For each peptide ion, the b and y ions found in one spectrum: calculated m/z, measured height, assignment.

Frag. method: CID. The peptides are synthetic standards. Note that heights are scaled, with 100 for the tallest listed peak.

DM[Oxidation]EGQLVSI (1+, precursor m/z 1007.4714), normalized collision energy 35
559.345 1 y5
577.192 5 b5
616.366 2 y6
690.276 18 b6
745.409 4 y7
789.345 100 b7
876.377 25 b8

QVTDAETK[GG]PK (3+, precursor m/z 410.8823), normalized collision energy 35
147.113 3 y1
228.134 2 b2
244.166 100 y2
294.179 35 y4++
329.182 5 b3
358.701 12 y5++
394.219 47 y6++
444.209 19 b4
451.733 18 y7++
486.303 32 y3
494.241 63 b8++
502.256 43 y8++
515.246 26 b5
542.767 17 b9++
551.791 4 y9++
587.351 48 y4
644.289 21 b6
716.394 2 y5
745.336 5 b7

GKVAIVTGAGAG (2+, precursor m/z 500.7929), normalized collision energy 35
186.124 4 b2
204.098 4 y3
275.135 1 y4
285.192 3 b3
332.156 12 y5
356.229 14 b4
427.758 6 b10++
433.204 73 y6
463.277 54 b11++
469.313 100 b5
472.282 7 y11++
532.273 84 y7
568.382 70 b6
645.357 16 y8
669.429 20 b7
716.394 4 y9
726.451 3 b8
797.488 16 b9
815.462 7 y10
854.509 8 b10

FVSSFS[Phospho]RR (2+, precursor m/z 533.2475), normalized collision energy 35
175.119 18 y1
247.144 14 b2
323.147 2 y4++
331.220 46 y2
334.176 7 b3
366.663 7 y5++
410.179 100 y6++
421.208 2 b4
446.192 7 b7++
459.713 13 y7++
498.218 15 y3
568.277 2 b5
645.287 9 y4
732.319 13 y5
735.275 5 b6
819.351 40 y6
891.376 10 b7
918.419 5 y7

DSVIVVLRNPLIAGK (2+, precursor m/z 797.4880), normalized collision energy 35
275.171 33 y3
302.135 11 b3
388.255 22 y4
415.219 18 b4
434.772 1 y8++
441.774 2 b8++
491.314 3 y9++
498.795 10 b9++
501.340 6 y5
514.287 13 b5
540.848 12 y10++
547.322 11 b10++
590.382 20 y11++
598.392 37 y6
603.864 9 b11++
613.356 12 b6
646.924 33 y12++
660.406 9 b12++
695.924 13 b13++
696.458 16 y13++
712.435 36 y7
724.435 7 b14++
726.440 11 b7
739.974 100 y14++
868.536 44 y8
882.541 50 b8
981.620 54 y9
996.584 69 b9
1080.689 55 y10
1093.636 6 b10
1179.757 44 y11
1206.720 58 b11
1292.841 12 y12
1319.805 92 b12
1390.842 57 b13
1391.910 31 y13
1447.863 23 b14

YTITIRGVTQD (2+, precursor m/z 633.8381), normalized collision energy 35
262.103 8 y2
265.118 13 b2
363.151 36 y3
378.202 3 b3
445.241 3 y8++
452.766 4 b8++
462.219 5 y4
479.250 9 b4
501.783 25 y9++
503.290 11 b9++
519.241 20 y5
552.306 9 y10++
567.319 44 b10++
592.334 10 b5
675.342 51 y6
748.435 46 b6
788.426 29 y7
805.457 7 b7
889.474 77 y8
904.525 100 b8
1002.558 41 y9
1005.573 35 b9
1103.605 3 y10

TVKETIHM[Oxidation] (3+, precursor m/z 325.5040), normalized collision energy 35
166.053 9 y1
201.123 21 b2
229.634 4 b4++
259.126 4 y4++
280.158 6 b5++
303.112 9 y2
387.694 100 y6++
405.229 17 b7++
416.196 11 y3
437.229 79 y7++
458.261 2 b4
517.244 4 y4